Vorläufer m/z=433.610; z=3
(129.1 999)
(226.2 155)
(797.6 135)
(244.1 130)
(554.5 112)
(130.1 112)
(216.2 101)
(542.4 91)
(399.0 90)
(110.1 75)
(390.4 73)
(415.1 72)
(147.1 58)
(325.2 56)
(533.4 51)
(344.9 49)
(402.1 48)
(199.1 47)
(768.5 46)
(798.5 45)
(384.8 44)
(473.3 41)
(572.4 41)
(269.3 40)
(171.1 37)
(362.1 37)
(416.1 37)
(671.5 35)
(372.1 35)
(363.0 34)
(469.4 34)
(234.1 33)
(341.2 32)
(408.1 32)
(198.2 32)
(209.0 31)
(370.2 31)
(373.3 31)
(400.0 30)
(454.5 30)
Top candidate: SKASKPKVTKPK 99%
Modifications: none
Chemical formula: C58H107N17O16
Monoisotopic mass: 1297.8082 Da
Matched intensity: 62%
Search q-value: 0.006
Order not shown by the fragments: S1-K2, A3-K5, P6-K7, T9-K10
Fragment assignments: 129.1 y1-H2O; 147.1 y1; 198.2 b2-H2O; 199.1 b2-NH3; 216.2 b2; 226.2 y2-H2O; 244.1 y2; 269.3 b3-H2O; 473.3 y4; 542.4 y10 2+; 554.5 y5-H2O; 572.4 y5; 797.6 y7; 798.5 y7 M+1

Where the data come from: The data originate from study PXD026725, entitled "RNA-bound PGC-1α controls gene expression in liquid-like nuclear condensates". Taxonomy: Mus musculus. The digestion used trypsin. The fragment scans are low resolution (about ±0.5 m/z).